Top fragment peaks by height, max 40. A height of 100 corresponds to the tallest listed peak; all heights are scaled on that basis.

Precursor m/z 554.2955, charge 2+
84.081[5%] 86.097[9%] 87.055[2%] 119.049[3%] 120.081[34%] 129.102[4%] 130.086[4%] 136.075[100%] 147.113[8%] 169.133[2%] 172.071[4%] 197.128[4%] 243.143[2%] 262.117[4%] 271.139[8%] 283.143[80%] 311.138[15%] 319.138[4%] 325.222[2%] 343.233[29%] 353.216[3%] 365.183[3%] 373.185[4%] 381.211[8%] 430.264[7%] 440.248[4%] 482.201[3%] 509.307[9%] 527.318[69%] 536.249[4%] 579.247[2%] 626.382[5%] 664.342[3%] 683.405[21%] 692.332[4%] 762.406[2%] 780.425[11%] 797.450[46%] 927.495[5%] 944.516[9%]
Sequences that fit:
1. YFNGVPSPVK: near certain
Mods: none; Error: +0.4 ppm; Intensity explained: 92%; Backbone bonds with an ion: 8 of 9; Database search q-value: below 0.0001; Protein match: Isocitrate dehydrogenase [NADP] (BATR1942_12350, A0ABM5M049); Protein positions: 124-133; Taxon: Bacillus atrophaeus; Precursor neutral mass: 1106.576 Da; Residues whose order the peaks leave open: P8-V9
Annotated peaks: immonium K-NH3 = 84.081, immonium N = 87.055, immonium F = 120.081, y1-H2O = 129.102, y1-NH3 = 130.086, immonium Y = 136.075, y1 = 147.113, internal VP-CO = 169.133, internal NG = 172.071, internal VP = 197.128, internal FN = 262.117, internal NGV = 271.139, a2 = 283.143, b2 = 311.138, internal FNG = 319.138, y3-H2O = 325.222, y3 = 343.233, internal VPSP = 381.211, y4 = 430.264, b4 = 482.201, y5-H2O = 509.307, y5 = 527.318, y6 = 626.382, y7 = 683.405, y8-NH3 = 780.425, y8 = 797.450, y9-NH3 = 927.495, y9 = 944.516

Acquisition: organism=Bacillus atrophaeus ATCC 9372. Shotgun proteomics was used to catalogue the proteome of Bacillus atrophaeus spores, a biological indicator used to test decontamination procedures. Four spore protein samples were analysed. Conditions of this sample: strain: ATCC 9372; material: spores; extract: SDS-PAGE single band, trypsin digest. The peptides come from proteins digested with trypsin. For these measurements the instrument was Q Exactive HF.